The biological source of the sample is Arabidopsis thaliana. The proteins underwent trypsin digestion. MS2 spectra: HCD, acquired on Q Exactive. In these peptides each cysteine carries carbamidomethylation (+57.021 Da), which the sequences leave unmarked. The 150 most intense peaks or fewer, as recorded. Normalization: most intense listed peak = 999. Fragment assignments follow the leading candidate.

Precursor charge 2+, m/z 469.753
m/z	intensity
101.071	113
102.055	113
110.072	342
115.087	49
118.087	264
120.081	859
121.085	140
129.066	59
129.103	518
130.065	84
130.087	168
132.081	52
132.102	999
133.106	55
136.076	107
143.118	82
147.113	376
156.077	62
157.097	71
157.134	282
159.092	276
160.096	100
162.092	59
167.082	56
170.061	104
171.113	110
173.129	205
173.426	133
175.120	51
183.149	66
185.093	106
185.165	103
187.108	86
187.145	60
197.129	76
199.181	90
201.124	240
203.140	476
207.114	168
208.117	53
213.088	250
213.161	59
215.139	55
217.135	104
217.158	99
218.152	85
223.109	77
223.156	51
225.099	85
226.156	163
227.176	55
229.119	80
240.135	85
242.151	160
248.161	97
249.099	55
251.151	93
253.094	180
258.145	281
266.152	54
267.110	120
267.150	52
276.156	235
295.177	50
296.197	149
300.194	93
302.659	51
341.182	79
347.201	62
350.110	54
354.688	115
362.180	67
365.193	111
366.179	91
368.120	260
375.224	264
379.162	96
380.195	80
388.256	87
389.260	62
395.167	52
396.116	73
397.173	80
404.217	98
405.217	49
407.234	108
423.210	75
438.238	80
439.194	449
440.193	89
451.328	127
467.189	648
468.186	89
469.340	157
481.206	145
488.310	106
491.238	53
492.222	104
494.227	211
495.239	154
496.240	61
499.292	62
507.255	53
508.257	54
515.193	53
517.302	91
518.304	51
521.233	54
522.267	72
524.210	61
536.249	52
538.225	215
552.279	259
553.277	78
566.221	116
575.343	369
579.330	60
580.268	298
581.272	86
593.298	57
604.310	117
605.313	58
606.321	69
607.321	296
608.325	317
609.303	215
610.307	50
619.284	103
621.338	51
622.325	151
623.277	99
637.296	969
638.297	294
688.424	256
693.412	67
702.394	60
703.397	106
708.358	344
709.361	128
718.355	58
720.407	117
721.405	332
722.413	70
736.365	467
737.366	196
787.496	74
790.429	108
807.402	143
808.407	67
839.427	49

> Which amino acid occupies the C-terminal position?
The residue is leucine or isoleucine (L/I).

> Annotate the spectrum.
132.102 [y1] | 203.140 [y2] | 839.427 [y8] | 467.189 [b4] | 580.268 [b5] | 637.296 [b6] | 736.365 [b7] | 807.402 [b8] | 619.284 [b6-18] | 718.355 [b7-18] | 187.108 [a2] | 439.194 [a4] | 552.279 [a5] | 609.303 [a6] | 366.179 [internal DHI] | 368.120 [internal DDH] | 481.206 [internal DDHI] | 110.072 [H immonium] | 133.106 [y1 iso1] | 553.277 [a5 iso1] | 581.272 [b5 iso1] | 610.307 [a6 iso1] | 638.297 [b6 iso1] | 737.366 [b7 iso1] | 808.407 [b8 iso1]

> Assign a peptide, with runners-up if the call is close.
VDDHIGVAI
ID confidence: 98%

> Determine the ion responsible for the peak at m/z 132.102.
m/z: 132.102 | Ion: y1 | Description: the last residue (I), charge 1+